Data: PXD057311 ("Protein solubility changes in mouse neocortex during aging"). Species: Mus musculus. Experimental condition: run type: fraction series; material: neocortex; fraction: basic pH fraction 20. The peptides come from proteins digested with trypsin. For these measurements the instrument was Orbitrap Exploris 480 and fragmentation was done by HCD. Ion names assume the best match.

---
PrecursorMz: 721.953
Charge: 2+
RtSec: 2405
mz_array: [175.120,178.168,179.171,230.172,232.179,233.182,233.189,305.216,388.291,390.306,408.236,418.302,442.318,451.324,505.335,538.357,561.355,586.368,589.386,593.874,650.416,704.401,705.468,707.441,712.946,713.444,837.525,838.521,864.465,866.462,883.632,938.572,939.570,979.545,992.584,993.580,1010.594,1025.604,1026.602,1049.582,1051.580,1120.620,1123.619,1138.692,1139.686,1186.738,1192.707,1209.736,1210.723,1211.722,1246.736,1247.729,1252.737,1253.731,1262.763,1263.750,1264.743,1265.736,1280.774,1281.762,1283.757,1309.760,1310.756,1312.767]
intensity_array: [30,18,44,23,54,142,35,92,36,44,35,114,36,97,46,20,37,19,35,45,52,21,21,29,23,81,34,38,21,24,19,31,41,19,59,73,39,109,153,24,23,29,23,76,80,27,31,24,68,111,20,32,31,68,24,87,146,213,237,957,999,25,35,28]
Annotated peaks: b1 = 418.302, y6 = 1025.604, y1 = 451.324, intact tag = 305.216, p-NH3^2 = 713.444, b6 isotope = 993.580, b6 = 992.584, b2 = 505.335, a1 = 390.306, y4 = 837.525, y5 = 938.572, p-H2O^2 = 712.946, y2 = 538.357
Plausible peptides: {"(+304.21)-LSTWISK(+304.21)": "good, 90%"}
Calculated mass: 1441.8790 Da
Intensity explained: 16%
Bonds covered: 5 of 6
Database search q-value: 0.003
Source protein: Sodium-coupled monocarboxylate transporter 2 (Slc5a12, Q49B93)
Residues: 376-382
Precursor neutral mass: 1441.891 Da
Stretches of unproven order: W4-I5